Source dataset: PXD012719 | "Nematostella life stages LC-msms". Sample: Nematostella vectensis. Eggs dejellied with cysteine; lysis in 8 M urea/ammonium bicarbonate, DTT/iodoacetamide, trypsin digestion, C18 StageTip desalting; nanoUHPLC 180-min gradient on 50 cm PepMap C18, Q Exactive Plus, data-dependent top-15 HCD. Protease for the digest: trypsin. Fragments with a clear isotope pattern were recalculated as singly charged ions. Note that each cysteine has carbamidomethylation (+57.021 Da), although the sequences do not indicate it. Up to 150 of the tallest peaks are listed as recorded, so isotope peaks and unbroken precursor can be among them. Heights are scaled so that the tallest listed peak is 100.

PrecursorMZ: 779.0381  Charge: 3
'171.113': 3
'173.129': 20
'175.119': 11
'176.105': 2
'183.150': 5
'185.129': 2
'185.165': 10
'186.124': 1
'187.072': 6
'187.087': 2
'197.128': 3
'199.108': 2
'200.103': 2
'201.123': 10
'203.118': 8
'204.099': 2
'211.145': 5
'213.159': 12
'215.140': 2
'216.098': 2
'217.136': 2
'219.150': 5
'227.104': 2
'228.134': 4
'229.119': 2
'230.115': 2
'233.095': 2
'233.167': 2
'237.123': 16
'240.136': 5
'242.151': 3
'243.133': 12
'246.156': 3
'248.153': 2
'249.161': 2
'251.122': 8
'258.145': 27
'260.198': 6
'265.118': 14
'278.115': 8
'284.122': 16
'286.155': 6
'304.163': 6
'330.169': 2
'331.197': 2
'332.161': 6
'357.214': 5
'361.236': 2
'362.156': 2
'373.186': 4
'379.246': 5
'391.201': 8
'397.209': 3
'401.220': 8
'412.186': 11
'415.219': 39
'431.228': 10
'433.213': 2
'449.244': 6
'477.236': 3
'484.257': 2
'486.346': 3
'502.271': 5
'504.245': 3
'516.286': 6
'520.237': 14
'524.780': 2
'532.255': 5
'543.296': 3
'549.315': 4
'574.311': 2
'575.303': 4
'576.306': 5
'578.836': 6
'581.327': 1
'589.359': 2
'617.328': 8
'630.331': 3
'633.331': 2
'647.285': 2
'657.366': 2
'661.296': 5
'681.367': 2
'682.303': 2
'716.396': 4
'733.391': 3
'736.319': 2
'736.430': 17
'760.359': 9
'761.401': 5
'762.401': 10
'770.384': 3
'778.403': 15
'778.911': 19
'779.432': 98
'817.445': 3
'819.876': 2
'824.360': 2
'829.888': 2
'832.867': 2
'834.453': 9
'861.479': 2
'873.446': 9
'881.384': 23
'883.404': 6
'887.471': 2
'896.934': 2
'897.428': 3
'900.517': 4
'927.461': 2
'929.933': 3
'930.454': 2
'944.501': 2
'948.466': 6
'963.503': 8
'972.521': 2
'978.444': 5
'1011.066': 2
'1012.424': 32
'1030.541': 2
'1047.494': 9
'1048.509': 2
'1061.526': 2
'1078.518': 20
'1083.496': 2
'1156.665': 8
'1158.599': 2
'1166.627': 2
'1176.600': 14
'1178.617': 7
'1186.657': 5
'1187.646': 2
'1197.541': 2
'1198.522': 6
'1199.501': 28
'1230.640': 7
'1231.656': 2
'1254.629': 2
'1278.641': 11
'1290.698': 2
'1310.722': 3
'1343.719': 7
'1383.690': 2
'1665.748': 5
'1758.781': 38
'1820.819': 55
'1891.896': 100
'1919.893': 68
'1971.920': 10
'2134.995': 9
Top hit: SLYNVTCDESHEALVLAEER - high
Elemental formula: C98H155N27O37S | Mass error: +5.4 ppm | Explained intensity: 11% | Cleavages seen: 11 of 19 | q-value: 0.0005 | Protein: CHAT domain-containing protein (NEMVEDRAFT_v1g247306, A7STE7) | Protein's organism: Nematostella vectensis
Interpreted peaks: 173.129 -> a2, 175.119 -> y1, 201.123 -> b2, 286.155 -> y2-H2O, 304.163 -> y2, 433.213 -> y3, 504.245 -> y4, 575.303 -> y10-NH3²⁺, 617.328 -> y5, 716.396 -> y6, 900.517 -> y8, 1166.627 -> y10, 1758.781 -> y15, 1971.920 -> y17, 2134.995 -> y18